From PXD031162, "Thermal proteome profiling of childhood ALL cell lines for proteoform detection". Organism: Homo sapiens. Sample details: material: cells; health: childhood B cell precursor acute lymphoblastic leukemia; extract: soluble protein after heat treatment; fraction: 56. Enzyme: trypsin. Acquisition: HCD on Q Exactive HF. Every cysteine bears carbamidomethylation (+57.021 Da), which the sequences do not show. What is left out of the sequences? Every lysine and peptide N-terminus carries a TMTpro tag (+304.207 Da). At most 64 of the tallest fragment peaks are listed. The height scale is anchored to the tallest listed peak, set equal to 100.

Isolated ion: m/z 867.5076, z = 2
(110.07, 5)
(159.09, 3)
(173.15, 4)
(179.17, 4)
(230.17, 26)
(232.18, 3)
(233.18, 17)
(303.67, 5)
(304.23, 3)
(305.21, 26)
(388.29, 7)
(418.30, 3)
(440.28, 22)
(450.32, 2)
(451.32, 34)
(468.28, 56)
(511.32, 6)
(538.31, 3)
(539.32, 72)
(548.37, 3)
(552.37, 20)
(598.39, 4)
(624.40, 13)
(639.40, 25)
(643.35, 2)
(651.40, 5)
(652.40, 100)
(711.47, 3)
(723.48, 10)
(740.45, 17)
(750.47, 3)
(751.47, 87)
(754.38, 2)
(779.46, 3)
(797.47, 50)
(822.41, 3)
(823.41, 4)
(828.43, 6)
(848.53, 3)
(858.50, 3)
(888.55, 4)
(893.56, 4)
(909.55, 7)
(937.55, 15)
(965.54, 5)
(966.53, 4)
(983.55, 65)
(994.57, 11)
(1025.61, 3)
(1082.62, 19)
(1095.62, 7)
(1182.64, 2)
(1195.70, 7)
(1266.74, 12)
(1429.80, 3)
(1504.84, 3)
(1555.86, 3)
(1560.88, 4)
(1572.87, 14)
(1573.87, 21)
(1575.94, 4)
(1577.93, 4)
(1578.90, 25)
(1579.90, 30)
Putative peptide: YALVWGTSTK
Estimated confidence: high
Formula: C69[13C]14H130N14[15N]4O21; Monoisotopic mass: 1733.0009 Da; Precursor error: -0.1 ppm; Share of listed intensity explained: 74%; Bonds covered: 9 of 9; Protein's organism: Homo sapiens; Precursor neutral mass: 1733.001 Da
Labelled peaks:
451.32: y1
552.37: y2
639.40: y3
740.45: y4
797.47: y5
983.55: y6
1082.62: y7
1195.70: y8
1266.74: y9
468.28: b1
539.32: b2
652.40: b3
751.47: b4
937.55: b5
994.57: b6
1095.62: b7
1182.64: b8
779.46: y5-H2O
965.54: y6-H2O
966.53: y6-NH3
440.28: a1
511.32: a2
624.40: a3
723.48: a4
909.55: a5
858.50: parent-H2O 2+
159.09: immonium W
305.21: whole tag